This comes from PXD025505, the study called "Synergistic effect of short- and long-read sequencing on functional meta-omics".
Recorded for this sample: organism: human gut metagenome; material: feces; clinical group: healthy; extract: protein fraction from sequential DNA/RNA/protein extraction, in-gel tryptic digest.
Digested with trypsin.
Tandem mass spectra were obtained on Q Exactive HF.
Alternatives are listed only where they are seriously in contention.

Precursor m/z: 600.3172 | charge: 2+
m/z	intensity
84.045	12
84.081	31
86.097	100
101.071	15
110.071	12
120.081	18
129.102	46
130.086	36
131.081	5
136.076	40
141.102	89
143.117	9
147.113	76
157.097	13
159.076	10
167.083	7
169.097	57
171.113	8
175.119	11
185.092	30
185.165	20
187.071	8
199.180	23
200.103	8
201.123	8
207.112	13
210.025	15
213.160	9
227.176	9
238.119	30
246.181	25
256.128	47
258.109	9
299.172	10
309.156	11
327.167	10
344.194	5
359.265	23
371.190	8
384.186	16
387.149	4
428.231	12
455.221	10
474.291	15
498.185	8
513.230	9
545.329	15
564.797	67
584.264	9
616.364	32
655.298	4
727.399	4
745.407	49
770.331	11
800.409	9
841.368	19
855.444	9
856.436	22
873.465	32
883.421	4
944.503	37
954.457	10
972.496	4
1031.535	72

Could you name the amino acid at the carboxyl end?
Lysine (K).

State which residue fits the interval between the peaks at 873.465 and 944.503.
A gap of 71.038 fits alanine (A), residue mass 71.037.

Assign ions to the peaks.
147.113 [y1 +K] | 246.181 [y2 +V] | 359.265 [y3 +L] | 474.291 [y4 +D] | 545.329 [y5 +A] | 616.364 [y6 +A] | 745.407 [y7 +E] | 873.465 [y8 +Q] | 944.503 [y9 +A] | 1031.535 [y10 +S] | 564.797 [y11^2+ +P] | 169.097 [b2 +AP] | 256.128 [b3 +S] | 327.167 [b4 +A] | 455.221 [b5 +Q] | 584.264 [b6 +E] | 655.298 [b7 +A] | 841.368 [b9 +AD] | 954.457 [b10 +L] | 129.102 [y1-H2O] | 130.086 [y1-NH3] | 727.399 [y7-H2O] | 856.436 [y8-NH3] | 428.231 [y8-H2O^2+] | 238.119 [b3-H2O] | 309.156 [b4-H2O] | 141.102 [a2] | 299.172 [a4] | 131.081 [int SA-CO] | 157.097 [int PS-CO] | 159.076 [int SA] | 167.083 [int PS-H2O] | 185.092 [int PS] | 185.165 [int LV-CO] | 187.071 [int AD] | 200.103 [int AQ] | 213.160 [int LV] | 258.109 [int QE] | 371.190 [int AADL] | 384.186 [int PSAQ] | 387.149 [int EAAD] | 513.230 [int PSAQE] | 84.045 [imm(E-H2O)] | 84.081 [imm(K-NH3)] | 86.097 [imm(L/I)] | 101.071 [imm(Q)]

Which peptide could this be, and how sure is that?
{"APSAQEAADLVK": "99%"}

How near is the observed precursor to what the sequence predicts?
Using the theoretical m/z of 600.3170, one obtains an error of +0.4 ppm.

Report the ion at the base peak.
It is imm(L/I) at m/z 86.097: the immonium ion of leucine or isoleucine.